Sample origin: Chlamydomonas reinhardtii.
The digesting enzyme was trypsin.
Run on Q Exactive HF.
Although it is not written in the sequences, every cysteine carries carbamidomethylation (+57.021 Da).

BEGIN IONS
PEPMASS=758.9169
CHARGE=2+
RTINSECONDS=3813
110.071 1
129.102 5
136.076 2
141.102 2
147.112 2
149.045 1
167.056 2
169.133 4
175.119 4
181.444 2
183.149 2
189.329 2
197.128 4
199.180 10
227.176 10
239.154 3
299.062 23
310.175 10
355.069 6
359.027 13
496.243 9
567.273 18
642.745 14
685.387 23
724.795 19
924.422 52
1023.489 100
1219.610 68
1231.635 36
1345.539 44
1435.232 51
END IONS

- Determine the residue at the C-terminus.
  Residue: lysine (K).

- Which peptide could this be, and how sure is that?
  IIAPVVDEIAGEYK
Reliability: high, 99%

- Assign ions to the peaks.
  - y1, 147.112
- y2, 310.175
- y4, 496.243
- y5, 567.273
- y8, 924.422
- y9, 1023.489
- y11, 1219.610
- b2, 227.176
- y1-H2O, 129.102
- a2, 199.180
- int(PV-CO), 169.133
- int(PV), 197.128
- immonium Y, 136.076

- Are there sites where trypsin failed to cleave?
  There are none.

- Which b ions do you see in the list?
  b2.

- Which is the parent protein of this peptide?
  Thioredoxin M-type, chloroplastic (TRXM, P23400), residues 69 to 82.

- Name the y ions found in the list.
  y1, y2, y4, y5, y8, y9 and y11.